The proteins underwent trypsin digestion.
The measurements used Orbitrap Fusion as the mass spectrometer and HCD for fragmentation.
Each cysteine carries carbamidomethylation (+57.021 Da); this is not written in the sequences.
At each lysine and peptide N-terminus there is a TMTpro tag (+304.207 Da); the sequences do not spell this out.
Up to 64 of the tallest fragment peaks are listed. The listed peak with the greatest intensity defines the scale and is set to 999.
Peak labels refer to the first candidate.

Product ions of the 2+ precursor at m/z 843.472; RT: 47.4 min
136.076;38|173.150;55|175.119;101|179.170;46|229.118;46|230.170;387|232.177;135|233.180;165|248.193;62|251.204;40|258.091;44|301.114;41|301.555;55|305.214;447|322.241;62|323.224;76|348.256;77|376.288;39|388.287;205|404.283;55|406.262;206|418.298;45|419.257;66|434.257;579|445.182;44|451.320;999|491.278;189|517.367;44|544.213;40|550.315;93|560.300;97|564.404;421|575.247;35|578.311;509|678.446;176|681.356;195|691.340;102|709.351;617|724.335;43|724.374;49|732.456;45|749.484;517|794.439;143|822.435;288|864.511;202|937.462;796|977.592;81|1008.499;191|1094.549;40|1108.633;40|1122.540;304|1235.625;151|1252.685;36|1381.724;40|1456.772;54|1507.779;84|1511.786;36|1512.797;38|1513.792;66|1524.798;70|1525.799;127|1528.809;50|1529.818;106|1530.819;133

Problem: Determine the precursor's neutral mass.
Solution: 1684.929 Da, obtained as 2 × (m/z − 1.00728).

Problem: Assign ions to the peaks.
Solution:
- 451.320: y1+
- 937.462: b6+
- 709.351: b4+
- 434.257: b1+
- 749.484: y4+
- 578.311: b3+
- 305.214: cleaved tag
- 564.404: y2+
- 1122.540: b8+
- 822.435: b5+
- 406.262: a1+
- 864.511: y5+
- 681.356: a4+
- 1008.499: b7+
- 491.278: b2+
- 678.446: y3+
- 1235.625: b9+
- 794.439: a5+
- 691.340: b4-H2O+
- 560.300: b3-H2O+
- 550.315: a3+
- 977.592: y6+
- 229.118: internal-ID
- 732.456: y4-NH3+
- 301.114: internal-DAN
- 1094.549: a8+
- 1108.633: y7+
- 1252.685: y9+

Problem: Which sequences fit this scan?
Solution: EGSMIDANLK
Certainty: 99%

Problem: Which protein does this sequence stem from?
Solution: Conserved oligomeric Golgi complex subunit 4 (Cog4, A6IZ72), residues 177 to 186.

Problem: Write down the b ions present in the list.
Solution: b1, b2, b3, b4, b5, b6, b7, b8 and b9.

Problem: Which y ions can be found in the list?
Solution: y1, y2, y3, y4, y5, y6, y7 and y9.

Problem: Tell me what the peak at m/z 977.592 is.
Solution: That peak, m/z 977.592, is y6+: the last 6 residues (IDANLK), charge 1+.